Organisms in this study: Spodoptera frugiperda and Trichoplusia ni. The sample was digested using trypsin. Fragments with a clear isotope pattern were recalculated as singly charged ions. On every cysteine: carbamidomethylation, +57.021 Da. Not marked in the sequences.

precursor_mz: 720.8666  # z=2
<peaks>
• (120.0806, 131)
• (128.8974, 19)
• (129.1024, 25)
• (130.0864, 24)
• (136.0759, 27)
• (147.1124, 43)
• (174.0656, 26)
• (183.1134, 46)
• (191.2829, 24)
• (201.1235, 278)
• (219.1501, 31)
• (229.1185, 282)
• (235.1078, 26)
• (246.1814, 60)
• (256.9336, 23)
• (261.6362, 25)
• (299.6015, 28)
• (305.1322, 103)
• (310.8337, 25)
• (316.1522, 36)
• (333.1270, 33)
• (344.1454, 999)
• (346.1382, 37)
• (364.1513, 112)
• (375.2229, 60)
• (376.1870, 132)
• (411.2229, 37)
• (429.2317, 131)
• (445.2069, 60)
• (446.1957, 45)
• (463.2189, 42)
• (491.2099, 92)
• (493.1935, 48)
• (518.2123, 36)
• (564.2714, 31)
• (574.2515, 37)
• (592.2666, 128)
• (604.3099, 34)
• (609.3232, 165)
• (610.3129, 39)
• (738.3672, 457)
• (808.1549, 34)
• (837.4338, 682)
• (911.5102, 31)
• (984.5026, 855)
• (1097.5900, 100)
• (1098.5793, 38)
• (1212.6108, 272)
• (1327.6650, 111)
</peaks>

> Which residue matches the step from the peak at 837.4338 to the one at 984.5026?
With a residue mass of 147.0684, phenylalanine (F) matches the gap of 147.0688.

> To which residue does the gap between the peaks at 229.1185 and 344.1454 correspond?
A gap of 115.0269 fits aspartate (D), residue mass 115.0269.

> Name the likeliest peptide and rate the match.
LDDLFVESFEVK
Match confidence: near certain

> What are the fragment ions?
147.11 y1
246.18 y2
375.22 y3
609.32 y5
738.37 y6
837.43 y7
984.50 y8
1097.59 y9
1212.61 y10
229.12 b2
344.15 b3
129.10 y1-H2O
130.09 y1-NH3
201.12 a2
316.15 a3
235.11 internal-SF
346.14 internal-ESF-H2O
364.15 internal-ESF
376.19 internal-DLF
463.22 internal-FVES
491.21 internal-DDLF
493.19 internal-ESFE
120.08 immonium F

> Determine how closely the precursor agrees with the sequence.
Calculation gives m/z 720.8665, hence an error of +0.2 ppm.